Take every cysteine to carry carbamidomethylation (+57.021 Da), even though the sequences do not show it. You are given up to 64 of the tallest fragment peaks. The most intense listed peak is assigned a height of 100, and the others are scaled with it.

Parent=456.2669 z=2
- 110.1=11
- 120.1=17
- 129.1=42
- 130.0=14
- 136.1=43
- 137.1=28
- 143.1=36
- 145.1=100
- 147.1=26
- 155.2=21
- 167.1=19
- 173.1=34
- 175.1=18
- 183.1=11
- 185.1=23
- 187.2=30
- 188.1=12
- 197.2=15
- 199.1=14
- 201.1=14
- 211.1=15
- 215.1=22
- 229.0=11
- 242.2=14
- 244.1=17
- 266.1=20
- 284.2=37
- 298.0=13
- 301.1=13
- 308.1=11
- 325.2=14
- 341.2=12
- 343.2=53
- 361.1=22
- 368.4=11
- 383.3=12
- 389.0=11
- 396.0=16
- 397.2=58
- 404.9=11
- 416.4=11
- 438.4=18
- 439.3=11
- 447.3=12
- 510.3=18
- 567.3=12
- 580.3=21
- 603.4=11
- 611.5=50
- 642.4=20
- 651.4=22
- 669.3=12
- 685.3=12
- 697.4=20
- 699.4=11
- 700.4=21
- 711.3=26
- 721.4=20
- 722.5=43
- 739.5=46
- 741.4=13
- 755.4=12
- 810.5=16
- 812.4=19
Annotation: 155.2 y(1); 284.2 y(2); 397.2 y(3); 510.3 y(4); 611.5 y(5); 739.5 y(6); 810.5 y(7); 173.1 b(2); 301.1 b(3); 266.1 y(2)-H2O; 721.4 y(6)-H2O; 145.1 a(2); 447.3 p-H2O^2
Sequence: TAQTILEK(+8)
Certainty: firm
Precursor mass error: -2.5 ppm | Matched intensity: 32% | Bonds covered: 7 of 7 | Protein's organism: Homo sapiens | Measured neutral mass: 910.519 Da | Order not shown by the fragments: none

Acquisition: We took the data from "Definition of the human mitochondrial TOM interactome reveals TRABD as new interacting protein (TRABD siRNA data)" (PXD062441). The sample analysed here came from Homo sapiens. SILAC-labelled HEK293 Flp-In T-REx cells, siRNA knockdown for 72 h, equal lysate amounts mixed, urea lysis, reduction/alkylation, tryptic in-solution digestion; Vanquish Neo UHPLC coupled to Orbitrap Ascend Tribrid. The sample: strain: HEK293 Flp-In T-REx; material: whole cell lysate; medium: SILAC DMEM high glucose with 10% dialyzed FBS; time: 72 h after siRNA transfection; silac mix: TRABD siRNA versus non-targeting siRNA. Digested with trypsin. Tandem mass spectra were obtained on Orbitrap Ascend by means of HCD fragmentation. MS2 resolution: low (0.5 m/z tolerance).